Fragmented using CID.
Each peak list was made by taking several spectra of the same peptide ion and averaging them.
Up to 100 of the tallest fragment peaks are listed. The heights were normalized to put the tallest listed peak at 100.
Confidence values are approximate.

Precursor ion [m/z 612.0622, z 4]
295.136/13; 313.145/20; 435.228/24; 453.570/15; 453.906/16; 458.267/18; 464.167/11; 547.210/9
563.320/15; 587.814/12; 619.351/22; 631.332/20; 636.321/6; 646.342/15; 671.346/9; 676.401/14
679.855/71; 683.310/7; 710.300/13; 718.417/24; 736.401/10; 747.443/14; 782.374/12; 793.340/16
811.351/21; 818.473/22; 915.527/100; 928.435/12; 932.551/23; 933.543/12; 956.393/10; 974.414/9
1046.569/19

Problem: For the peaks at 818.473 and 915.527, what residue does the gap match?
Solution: Gap 97.054: proline (P), residue mass 97.053.

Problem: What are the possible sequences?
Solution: VFFSNDTYLPSQMPAALKPYR - 0.99

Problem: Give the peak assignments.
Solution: 915.527 y8 | 679.855 y12++ | 435.228 y3 | 818.473 y7 | 811.351 b7 | 631.332 y11++ | 313.145 int PSQ | 1046.569 y9 | 458.267 y8++ | 793.340 b7-H2O | 453.906 y12+++ isotope | 453.570 y12+++ | 563.320 y4 | 676.401 y5 | 747.443 y6 | 295.136 int FF | 710.300 b6 | 587.814 y10++ | 464.167 int FSND | 736.401 y13++ | 956.393 b8-H2O | 974.414 b8 | 671.346 y12-NH3++

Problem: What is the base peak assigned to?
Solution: m/z 915.527 is labelled y8, which refers to the last 8 residues (PAALKPYR), charge 1+.

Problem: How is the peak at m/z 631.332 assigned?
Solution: m/z 631.332 = y11++; the last 11 residues (SQMPAALKPYR), charge 2+.